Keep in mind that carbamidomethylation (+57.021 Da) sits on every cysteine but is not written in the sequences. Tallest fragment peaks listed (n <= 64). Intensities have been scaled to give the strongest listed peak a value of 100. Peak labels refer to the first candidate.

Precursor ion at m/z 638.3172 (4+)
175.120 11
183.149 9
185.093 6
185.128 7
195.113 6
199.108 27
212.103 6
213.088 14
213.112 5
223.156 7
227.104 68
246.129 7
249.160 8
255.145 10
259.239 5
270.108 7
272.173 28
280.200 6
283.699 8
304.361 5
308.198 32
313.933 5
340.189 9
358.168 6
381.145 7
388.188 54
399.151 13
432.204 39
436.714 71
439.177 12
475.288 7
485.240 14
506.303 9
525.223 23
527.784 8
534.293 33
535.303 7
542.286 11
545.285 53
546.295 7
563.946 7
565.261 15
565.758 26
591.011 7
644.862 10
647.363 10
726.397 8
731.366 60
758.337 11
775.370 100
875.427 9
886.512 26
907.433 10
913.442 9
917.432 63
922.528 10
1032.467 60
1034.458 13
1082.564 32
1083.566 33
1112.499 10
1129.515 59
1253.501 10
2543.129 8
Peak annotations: 175.12 (y1 +R), 272.17 (y2 +P), 432.20 (y3 +C), 545.29 (y4 +L), 731.37 (y5 +W), 917.43 (y7 +GE), 1032.47 (y8 +N[Deamidated]), 1129.52 (y9 +P), 565.26 (y9²⁺), 775.37 (b6), 388.19 (b6²⁺), 436.71 (b7²⁺ +P), 485.24 (b8²⁺ +P), 1082.56 (b9 +L), 255.15 (y2-NH3), 758.34 (b6-NH3), 223.16 (a2), 185.09 (PN[Deamidated]-CO internal), 195.11 (PP internal), 199.11 (PE-CO internal), 212.10 (NP internal), 213.09 (PN[Deamidated] internal), 227.10 (PE internal), 270.11 (PN[Deamidated]G internal), 308.20 (PPL internal), 340.19 (LPE internal), 399.15 (PN[Deamidated]GE internal), 525.22 (HCLN internal), 534.29 (PPLPE internal), 1083.57 (b9+i)
Assignment: HIHCLNPPLPEIPN[Deamidated]GEWLCPR
Conf.: 0.50
Competing matches: HLHCLNPPLPEIPN[Deamidated]GEWLCPR (prob. 0.50)
The sequence fits with Ile and with Leu.

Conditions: Species of origin: Homo sapiens. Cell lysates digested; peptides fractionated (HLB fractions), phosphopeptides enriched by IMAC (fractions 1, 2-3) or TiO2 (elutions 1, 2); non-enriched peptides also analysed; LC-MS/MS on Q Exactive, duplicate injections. Recorded for this sample: material: cultured colon cancer cells; method: Q Exactive LC-MS/MS. Fragmentation by HCD.